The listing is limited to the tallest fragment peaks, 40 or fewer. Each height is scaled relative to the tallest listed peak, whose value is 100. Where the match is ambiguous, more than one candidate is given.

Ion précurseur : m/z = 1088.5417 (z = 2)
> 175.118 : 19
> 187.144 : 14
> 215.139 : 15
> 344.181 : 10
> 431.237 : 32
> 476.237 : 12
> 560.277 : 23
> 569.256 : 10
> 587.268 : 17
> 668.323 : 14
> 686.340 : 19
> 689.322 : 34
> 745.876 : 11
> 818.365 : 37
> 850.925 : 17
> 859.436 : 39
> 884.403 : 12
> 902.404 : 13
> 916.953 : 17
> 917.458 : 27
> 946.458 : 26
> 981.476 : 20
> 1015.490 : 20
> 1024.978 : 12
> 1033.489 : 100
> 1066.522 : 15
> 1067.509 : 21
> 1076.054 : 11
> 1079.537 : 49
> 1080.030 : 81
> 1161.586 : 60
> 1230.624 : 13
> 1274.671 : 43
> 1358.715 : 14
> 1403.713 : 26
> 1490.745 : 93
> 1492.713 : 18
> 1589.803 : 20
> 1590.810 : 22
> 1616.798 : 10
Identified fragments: 175.118 y1+ +R | 431.237 y3+ +QQ | 560.277 y4+ +E | 689.322 y5+ +E | 818.365 y6+ +E | 946.458 y7+ +K | 1033.489 y8+ +S | 1161.586 y9+ +K | 1274.671 y10+ +L | 1403.713 y11+ +E | 1490.745 y12+ +S | 745.876 y12++ | 1589.803 y13+ +V | 859.436 y14++ +Q | 916.953 y15++ +D | 981.476 y16++ +E | 215.139 b2+ +TL | 344.181 b3+ +E | 587.268 b5+ +DQ | 686.340 b6+ +V | 902.404 b8+ +SE | 1015.490 b9+ +L | 1230.624 b11+ +KS | 1358.715 b12+ +K | 1616.798 b14+ +EE | 850.925 y14-NH3++ | 569.256 b5-H2O+ | 668.323 b6-H2O+ | 884.403 b8-H2O+ | 187.144 a2+ | 1079.537 precursor-H2O++ | 1080.030 precursor-NH3++ | 917.458 y15++ M+1 | 1590.810 y13+ M+1
First choice: TLEDQVSELKSKEEEQQR, 0.99
Calculated monoisotopic mass: 2175.0655 Da | Precursor mass error: +1.5 ppm | Cleavages seen: 15 of 17 | Measured neutral mass: 2175.069 Da

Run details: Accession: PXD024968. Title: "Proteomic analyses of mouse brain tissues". Taxonomy: Mus musculus. Protein cleavage by trypsin. Precursors were fragmented using HCD; instrument: Q Exactive HF.